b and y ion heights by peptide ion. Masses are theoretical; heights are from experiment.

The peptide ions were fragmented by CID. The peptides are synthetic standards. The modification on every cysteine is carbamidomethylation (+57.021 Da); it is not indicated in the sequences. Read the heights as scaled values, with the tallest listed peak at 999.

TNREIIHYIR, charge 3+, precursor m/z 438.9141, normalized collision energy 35
144.605 1 y2++
175.119 83 y1
216.098 12 b2
251.124 34 b4++
288.203 189 y2
294.666 930 y4++
307.666 44 b5++
351.208 108 y5++
364.208 26 b6++
372.199 20 b3
407.750 128 y6++
432.738 555 b7++
451.266 999 y3
472.272 17 y7++
501.242 180 b4
514.270 157 b8++
550.322 40 y8++
570.812 46 b9++
588.325 764 y4
607.344 28 y9++
614.326 496 b5
701.409 96 y5
727.410 546 b6
814.493 3 y6
864.469 11 b7
1027.532 1 b8

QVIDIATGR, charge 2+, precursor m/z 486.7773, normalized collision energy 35
316.672 7 y6++
333.188 4 y3
422.748 6 y8++
456.245 45 b4
517.309 615 y5
569.329 58 b5
632.336 649 y6
640.366 23 b6
741.414 9 b7
745.420 999 y7
798.436 5 b8
844.489 9 y8

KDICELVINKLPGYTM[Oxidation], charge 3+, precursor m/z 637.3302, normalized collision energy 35
244.129 2 b2
267.101 57 y2
323.647 1 b5++
357.213 9 b3
380.189 11 b6++
413.212 2 y7++
429.723 47 b7++
430.164 47 y3
470.234 21 y8++
486.265 32 b8++
487.186 13 y4
517.244 1 b4
526.776 81 y9++
543.287 14 b9++
576.310 15 y10++
584.238 473 y5
607.334 142 b10++
632.852 1 y11++
646.286 13 b5
663.876 999 b11++
697.323 69 y6
697.373 69 y12++
712.403 31 b12++
740.913 34 b13++
759.371 49 b6
777.389 2 y13++
822.445 364 b14++
825.417 35 y7
858.439 136 b7
872.969 233 b15++
939.460 69 y8
971.523 38 b8
1052.544 32 y9
1085.566 18 b9
1151.613 1 y10
1213.661 4 b10
1264.697 1 y11
1326.745 1 b11

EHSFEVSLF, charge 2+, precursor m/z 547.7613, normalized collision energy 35
166.086 270 y1
251.108 5 b4++
267.109 25 b2
279.170 196 y2
354.141 22 b3
365.164 21 b6++
366.202 292 y3
408.680 34 b7++
465.222 999 b8++
465.271 999 y4
483.240 26 y8++
501.209 30 b4
594.313 22 y5
630.252 92 b5
729.320 631 b6
741.382 7 y6
816.352 323 b7
828.414 27 y7
929.436 991 b8

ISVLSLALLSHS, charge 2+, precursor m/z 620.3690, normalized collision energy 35
201.123 62 b2
243.109 224 y2
300.192 160 b3
314.177 8 y6++
330.141 459 y3
370.719 1 y7++
413.276 222 b4
414.235 21 y8++
443.225 675 y4
500.308 127 b5
520.311 57 y10++
556.309 650 y5
563.827 50 y11++
567.848 624 b11++
613.392 38 b6
627.346 385 y6
684.429 262 b7
740.430 401 y7
797.513 369 b8
827.462 999 y8
910.597 580 b9
940.546 484 y9
997.629 251 b10
1039.615 316 y10
1126.647 66 y11
1134.688 27 b11

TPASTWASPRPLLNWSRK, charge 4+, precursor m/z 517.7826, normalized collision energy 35
147.113 1 y1
152.111 1 y2++
199.108 121 b2
230.794 2 y5+++
268.489 2 y6+++
270.145 50 b3
288.666 35 y4++
303.214 14 y2
306.184 3 y7+++
345.688 63 y5++
357.177 31 b4
390.246 112 y3
390.568 112 y9+++
402.230 26 y6++
422.919 102 y10+++
451.930 69 y11+++
458.225 230 b5
458.772 56 y7++
475.609 104 y12+++
507.298 107 y8++
528.267 20 b10++
537.635 193 y13+++
571.318 260 y14+++
576.325 113 y4
585.349 27 y9++
600.329 645 y15+++
624.008 999 y16+++
633.875 218 y10++
641.339 42 b17+++
656.359 485 y17+++
690.368 188 y5
712.910 402 y12++
715.341 29 b7
746.899 80 b14++
802.373 13 b8
803.452 8 y6
805.949 163 y13++
883.455 1 b16++
899.989 26 y15++
1013.589 3 y8
1055.527 3 b10

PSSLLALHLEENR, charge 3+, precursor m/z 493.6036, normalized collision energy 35
175.119 9 y1
185.092 83 b2
272.124 48 b3
274.127 1 y4++
289.162 124 y2
330.669 3 y5++
385.208 44 b4
399.199 240 y6++
410.240 177 b8++
418.204 47 y3
455.741 84 y7++
466.782 43 b9++
498.292 18 b5
531.303 34 b10++
547.247 334 y4
547.801 334 y9++
569.329 43 b6
595.824 118 b11++
604.343 150 y10++
647.859 640 y11++
652.846 12 b12++
660.331 229 y5
682.413 113 b7
691.375 999 y12++
797.390 87 y6
819.472 18 b8
910.474 23 y7
932.556 2 b9
981.511 23 y8
1061.599 3 b10
1094.595 8 y9
1190.642 1 b11
1207.679 2 y10

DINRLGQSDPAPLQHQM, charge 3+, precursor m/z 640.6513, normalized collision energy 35
208.092 1 y3++
229.118 25 b2
250.135 1 b4++
272.121 2 y4++
278.117 13 y2
335.188 2 b6++
343.161 15 b3
377.189 705 y6++
399.217 36 b7++
412.708 7 y7++
415.176 70 y3
442.733 20 b8++
461.234 654 y8++
499.262 67 b4
500.246 314 b9++
518.748 54 y9++
543.234 67 y4
548.773 104 b10++
562.264 68 y10++
584.291 633 b11++
612.346 115 b5
626.293 38 y11++
654.804 24 y12++
656.318 33 y5
669.368 47 b6
689.360 62 b13++
711.346 26 y13++
753.371 999 y6
753.389 999 b14++
789.396 18 y14++
797.426 62 b7
821.918 14 b15++
824.408 56 y7
846.418 152 y15++
884.458 52 b8
885.948 73 b16++
902.960 1 y16++
921.461 465 y8
999.485 429 b9
1036.488 21 y9
1096.538 1 b10
1123.520 10 y10
1167.575 235 b11
1308.600 1 y12